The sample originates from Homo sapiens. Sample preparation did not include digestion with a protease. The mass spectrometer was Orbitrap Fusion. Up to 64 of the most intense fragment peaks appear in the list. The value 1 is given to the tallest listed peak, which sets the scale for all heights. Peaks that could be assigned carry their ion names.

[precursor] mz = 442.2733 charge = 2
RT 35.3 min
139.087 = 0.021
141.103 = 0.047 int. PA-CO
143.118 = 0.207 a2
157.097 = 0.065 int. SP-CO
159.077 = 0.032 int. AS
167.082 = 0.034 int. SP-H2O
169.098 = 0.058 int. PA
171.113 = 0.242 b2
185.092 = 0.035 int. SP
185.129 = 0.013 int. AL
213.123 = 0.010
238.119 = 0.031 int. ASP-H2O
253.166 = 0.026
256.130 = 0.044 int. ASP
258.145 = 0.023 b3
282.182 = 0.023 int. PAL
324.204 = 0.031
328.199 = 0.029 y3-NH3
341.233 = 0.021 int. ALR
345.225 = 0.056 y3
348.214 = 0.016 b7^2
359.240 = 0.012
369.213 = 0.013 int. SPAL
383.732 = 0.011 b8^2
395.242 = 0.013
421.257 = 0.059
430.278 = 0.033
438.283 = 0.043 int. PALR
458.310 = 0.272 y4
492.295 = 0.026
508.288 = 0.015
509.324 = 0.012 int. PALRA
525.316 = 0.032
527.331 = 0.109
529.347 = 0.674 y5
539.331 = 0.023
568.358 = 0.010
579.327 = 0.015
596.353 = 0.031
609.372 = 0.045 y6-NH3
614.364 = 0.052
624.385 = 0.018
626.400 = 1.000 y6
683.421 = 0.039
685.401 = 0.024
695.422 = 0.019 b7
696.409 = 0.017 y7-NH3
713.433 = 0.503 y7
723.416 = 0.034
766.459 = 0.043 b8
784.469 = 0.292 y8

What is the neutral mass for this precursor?
In daltons, 882.532, from (m/z − 1.00728) × 2.

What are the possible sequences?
{"VASPALRAV": "confident"}

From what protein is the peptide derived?
Importin subunit alpha-7 (KPNA6, O60684), residues 310 to 318.

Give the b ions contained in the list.
b2, b3, b7 and b8.

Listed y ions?
y3, y4, y5, y6, y7 and y8.